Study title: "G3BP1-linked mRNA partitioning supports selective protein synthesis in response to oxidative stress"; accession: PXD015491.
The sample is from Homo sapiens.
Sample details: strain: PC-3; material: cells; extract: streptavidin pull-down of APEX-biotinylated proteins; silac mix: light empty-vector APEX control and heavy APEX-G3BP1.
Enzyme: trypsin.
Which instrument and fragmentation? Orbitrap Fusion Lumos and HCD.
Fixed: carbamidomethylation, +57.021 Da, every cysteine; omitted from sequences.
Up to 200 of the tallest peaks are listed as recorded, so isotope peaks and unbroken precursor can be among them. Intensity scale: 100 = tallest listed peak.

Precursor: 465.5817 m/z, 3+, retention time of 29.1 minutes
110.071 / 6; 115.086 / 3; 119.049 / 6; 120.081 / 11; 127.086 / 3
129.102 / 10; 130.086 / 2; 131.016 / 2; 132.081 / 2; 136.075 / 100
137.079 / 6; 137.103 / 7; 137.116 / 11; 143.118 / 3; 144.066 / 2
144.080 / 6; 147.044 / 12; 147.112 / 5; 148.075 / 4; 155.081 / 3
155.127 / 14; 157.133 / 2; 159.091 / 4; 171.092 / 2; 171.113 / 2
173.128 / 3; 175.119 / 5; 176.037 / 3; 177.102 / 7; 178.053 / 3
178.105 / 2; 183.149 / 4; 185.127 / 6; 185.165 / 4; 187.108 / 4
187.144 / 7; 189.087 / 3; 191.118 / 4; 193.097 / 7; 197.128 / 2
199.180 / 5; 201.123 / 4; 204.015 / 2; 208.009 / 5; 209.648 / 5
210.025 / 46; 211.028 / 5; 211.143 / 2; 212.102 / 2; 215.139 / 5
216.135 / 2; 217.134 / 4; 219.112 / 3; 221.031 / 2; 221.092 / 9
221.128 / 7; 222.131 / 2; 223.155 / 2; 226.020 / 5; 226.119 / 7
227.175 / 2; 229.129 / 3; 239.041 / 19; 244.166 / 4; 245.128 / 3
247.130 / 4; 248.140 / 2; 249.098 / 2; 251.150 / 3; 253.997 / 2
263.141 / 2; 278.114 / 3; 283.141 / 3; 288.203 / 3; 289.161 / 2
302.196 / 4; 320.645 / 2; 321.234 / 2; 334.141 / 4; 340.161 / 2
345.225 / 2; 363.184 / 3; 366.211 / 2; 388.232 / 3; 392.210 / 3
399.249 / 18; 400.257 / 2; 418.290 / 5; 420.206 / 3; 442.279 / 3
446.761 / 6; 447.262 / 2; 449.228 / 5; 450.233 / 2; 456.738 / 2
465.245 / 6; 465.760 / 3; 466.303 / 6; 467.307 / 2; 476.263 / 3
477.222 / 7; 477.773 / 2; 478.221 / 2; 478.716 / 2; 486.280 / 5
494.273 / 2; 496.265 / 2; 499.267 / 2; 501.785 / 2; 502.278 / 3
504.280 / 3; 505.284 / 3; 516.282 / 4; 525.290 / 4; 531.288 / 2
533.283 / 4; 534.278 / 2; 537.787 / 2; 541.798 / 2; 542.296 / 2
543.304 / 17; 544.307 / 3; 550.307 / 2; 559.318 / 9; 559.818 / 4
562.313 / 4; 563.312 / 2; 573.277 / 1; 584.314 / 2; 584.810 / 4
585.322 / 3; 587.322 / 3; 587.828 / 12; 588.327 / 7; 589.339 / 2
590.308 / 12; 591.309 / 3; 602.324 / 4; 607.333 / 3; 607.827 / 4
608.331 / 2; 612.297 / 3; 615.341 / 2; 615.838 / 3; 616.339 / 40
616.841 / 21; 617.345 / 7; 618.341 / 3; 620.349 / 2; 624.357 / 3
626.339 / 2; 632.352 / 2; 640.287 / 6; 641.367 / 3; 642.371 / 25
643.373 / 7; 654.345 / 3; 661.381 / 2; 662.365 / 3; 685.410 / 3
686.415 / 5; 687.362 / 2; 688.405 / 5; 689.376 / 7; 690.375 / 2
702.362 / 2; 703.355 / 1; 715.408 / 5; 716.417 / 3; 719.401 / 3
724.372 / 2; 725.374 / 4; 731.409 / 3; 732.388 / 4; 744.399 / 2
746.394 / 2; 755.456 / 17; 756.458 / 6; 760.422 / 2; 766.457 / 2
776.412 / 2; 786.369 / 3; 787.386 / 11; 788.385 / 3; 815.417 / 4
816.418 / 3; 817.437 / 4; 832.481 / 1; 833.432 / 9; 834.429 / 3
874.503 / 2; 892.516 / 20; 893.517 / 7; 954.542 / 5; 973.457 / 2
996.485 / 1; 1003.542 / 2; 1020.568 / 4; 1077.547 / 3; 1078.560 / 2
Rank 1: YGGPQHIVGSPFK[+8.0142] 0.99
PTMs: a heavy SILAC label on K13
Formula: C59[13C]6H95N15[15N]2O17
Share of listed intensity explained: 47%
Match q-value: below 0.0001
Organism: Homo sapiens
Neutral mass: 1393.723 Da
Explained peaks: 110.071 [immonium H] | 120.081 [immonium F] | 127.086 [int. GP-CO] | 136.075 [immonium Y] | 137.079 [immonium Y M+1] | 137.116 [y1-H2O+] | 155.081 [int. GP] | 155.127 [y1+] | 193.097 [a2+] | 212.102 [int. GGP] | 217.134 [int. PF-CO] | 221.092 [b2+] | 223.155 [int. HI-CO] | 226.119 [int. PQ] | 245.128 [int. PF] | 251.150 [int. HI] | 278.114 [b3+] | 283.141 [int. GPQ] | 302.196 [y2+] | 320.645 [b6++] | 340.161 [int. GGPQ] | 399.249 [y3+] | 400.257 [y3+ M+1] | 446.761 [y8++] | 447.262 [y8++ M+1] | 476.263 [int. PQHI] | 486.280 [y4+] | 501.785 [y9-H2O++] | 502.278 [y9-NH3++] | 525.290 [y5-H2O+] | 543.304 [y5+] | 544.307 [y5+ M+1] | 550.307 [y10-H2O++] | 559.318 [y10++] | 559.818 [y10++ M+1] | 587.828 [y11++] | 588.327 [y11++ M+1] | 607.333 [y12-H2O++] | 607.827 [y12-NH3++] | 608.331 [y12-NH3++ M+1] | 612.297 [b12-NH3++] | 616.339 [y12++] | 616.841 [y12++ M+1] | 617.345 [y12++ M+2] | 624.357 [y6-H2O+] | 632.352 [int. PQHIVG] | 640.287 [b6+] | 642.371 [y6+] | 643.373 [y6+ M+1] | 755.456 [y7+] | 756.458 [y7+ M+1] | 874.503 [y8-H2O+] | 892.516 [y8+] | 893.517 [y8+ M+1] | 996.485 [b10+] | 1003.542 [y9-NH3+] | 1020.568 [y9+]